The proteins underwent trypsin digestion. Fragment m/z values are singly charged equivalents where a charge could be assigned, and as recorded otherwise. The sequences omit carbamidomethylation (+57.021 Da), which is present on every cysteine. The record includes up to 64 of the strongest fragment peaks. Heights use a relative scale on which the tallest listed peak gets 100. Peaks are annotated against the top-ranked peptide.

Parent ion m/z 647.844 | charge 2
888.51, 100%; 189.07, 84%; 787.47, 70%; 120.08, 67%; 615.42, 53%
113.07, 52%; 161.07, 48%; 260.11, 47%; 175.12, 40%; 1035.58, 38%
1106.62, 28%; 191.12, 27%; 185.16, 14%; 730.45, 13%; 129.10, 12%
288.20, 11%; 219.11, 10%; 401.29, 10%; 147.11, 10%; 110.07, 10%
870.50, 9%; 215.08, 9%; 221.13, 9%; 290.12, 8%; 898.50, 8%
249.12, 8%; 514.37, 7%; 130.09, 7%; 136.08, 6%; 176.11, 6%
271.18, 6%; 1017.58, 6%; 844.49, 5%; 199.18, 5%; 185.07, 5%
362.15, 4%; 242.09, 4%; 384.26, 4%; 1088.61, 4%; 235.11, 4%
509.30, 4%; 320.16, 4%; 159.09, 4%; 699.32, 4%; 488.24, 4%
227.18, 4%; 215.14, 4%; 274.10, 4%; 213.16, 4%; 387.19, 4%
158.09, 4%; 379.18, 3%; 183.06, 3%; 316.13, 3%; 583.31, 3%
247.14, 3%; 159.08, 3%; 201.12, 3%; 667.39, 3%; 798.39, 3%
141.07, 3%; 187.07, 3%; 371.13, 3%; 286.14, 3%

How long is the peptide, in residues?
12 amino acid residues.

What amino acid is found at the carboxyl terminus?
Arginine, i.e. R.

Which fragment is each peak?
{"y1": 175.12, "y2": 288.20, "y3": 401.29, "y4": 514.37, "y5": 615.42, "y6": 730.45, "y7": 787.47, "y8": 888.51, "y9": 1035.58, "y10": 1106.62, "b2": 189.07, "b3": 260.11, "y1-NH3": 158.09, "y2-NH3": 271.18, "y3-NH3": 384.26, "y8-H2O": 870.50, "y9-H2O": 1017.58, "y10-H2O": 1088.61, "b3-H2O": 242.09, "a2": 161.07, "int TG-H2O": 141.07, "int TG": 159.08, "int AF-CO": 191.12, "int LL-CO": 199.18, "int TL": 215.14, "int AF": 219.11, "int FT-CO": 221.13, "int LL": 227.18, "int FT": 249.12, "int TGD": 274.10, "int AFT": 320.16, "int GDTL": 387.19, "immonium F": 120.08}

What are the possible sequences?
- GMAFTGDTLLIR: confident

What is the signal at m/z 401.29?
Assignment for m/z 401.29: y3, i.e. the last 3 residues (LIR), charge 1+.

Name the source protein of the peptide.
Persulfide dioxygenase ETHE1, mitochondrial (LOC118267668, A0A9R0EJC5, Spodoptera frugiperda), residues 164 to 175 (not unique: other genes encoding it, 2).

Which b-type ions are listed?
b2 and b3.

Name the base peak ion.
The identity of the m/z 888.51 peak is y8: the last 8 residues (TGDTLLIR), charge 1+.